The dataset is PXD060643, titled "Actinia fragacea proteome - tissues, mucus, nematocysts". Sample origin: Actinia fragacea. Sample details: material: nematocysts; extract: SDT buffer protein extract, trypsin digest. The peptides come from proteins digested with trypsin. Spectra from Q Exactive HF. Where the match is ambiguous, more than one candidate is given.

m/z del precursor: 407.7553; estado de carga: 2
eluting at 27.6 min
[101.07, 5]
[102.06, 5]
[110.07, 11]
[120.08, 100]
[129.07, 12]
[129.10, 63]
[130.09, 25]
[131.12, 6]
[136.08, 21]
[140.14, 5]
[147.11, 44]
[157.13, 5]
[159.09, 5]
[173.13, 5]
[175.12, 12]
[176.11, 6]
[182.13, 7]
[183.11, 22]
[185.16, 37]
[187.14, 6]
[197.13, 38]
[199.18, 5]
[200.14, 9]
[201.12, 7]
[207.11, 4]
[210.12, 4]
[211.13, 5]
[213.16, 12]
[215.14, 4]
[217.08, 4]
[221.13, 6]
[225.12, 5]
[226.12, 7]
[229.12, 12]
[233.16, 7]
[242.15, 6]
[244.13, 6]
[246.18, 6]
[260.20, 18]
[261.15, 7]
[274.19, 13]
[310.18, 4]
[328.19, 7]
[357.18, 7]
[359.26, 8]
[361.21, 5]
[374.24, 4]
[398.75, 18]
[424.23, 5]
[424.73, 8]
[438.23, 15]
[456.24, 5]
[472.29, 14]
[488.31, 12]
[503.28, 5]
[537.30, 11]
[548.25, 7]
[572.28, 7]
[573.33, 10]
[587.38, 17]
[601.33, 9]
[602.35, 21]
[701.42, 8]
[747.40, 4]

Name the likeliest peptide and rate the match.
#1 QVVEVLK [98%]

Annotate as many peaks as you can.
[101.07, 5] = a1
[102.06, 5] = imm(E)
[110.07, 11] = unassigned
[120.08, 100] = unassigned
[129.07, 12] = unassigned
[129.10, 63] = y1-18
[130.09, 25] = y1-17
[131.12, 6] = unassigned
[136.08, 21] = unassigned
[140.14, 5] = unassigned
[147.11, 44] = y1
[157.13, 5] = unassigned
[159.09, 5] = unassigned
[173.13, 5] = unassigned
[175.12, 12] = unassigned
[176.11, 6] = unassigned
[182.13, 7] = unassigned
[183.11, 22] = unassigned
[185.16, 37] = unassigned
[187.14, 6] = unassigned
[197.13, 38] = unassigned
[199.18, 5] = unassigned
[200.14, 9] = a2
[201.12, 7] = unassigned
[207.11, 4] = unassigned
[210.12, 4] = b2-18
[211.13, 5] = unassigned
[213.16, 12] = unassigned
[215.14, 4] = unassigned
[217.08, 4] = unassigned
[221.13, 6] = unassigned
[225.12, 5] = unassigned
[226.12, 7] = unassigned
[229.12, 12] = unassigned
[233.16, 7] = unassigned
[242.15, 6] = unassigned
[244.13, 6] = unassigned
[246.18, 6] = unassigned
[260.20, 18] = y2
[261.15, 7] = unassigned
[274.19, 13] = unassigned
[310.18, 4] = b3-17
[328.19, 7] = int. VVE
[357.18, 7] = unassigned
[359.26, 8] = y3
[361.21, 5] = unassigned
[374.24, 4] = unassigned
[398.75, 18] = precursor-18(2+)
[424.23, 5] = unassigned
[424.73, 8] = unassigned
[438.23, 15] = b4-18
[456.24, 5] = b4
[472.29, 14] = unassigned
[488.31, 12] = y4
[503.28, 5] = unassigned
[537.30, 11] = b5-18
[548.25, 7] = unassigned
[572.28, 7] = unassigned
[573.33, 10] = unassigned
[587.38, 17] = y5
[601.33, 9] = unassigned
[602.35, 21] = unassigned
[701.42, 8] = unassigned
[747.40, 4] = unassigned

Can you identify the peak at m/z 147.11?
m/z 147.11 represents y1, namely the last residue (K), charge 1+.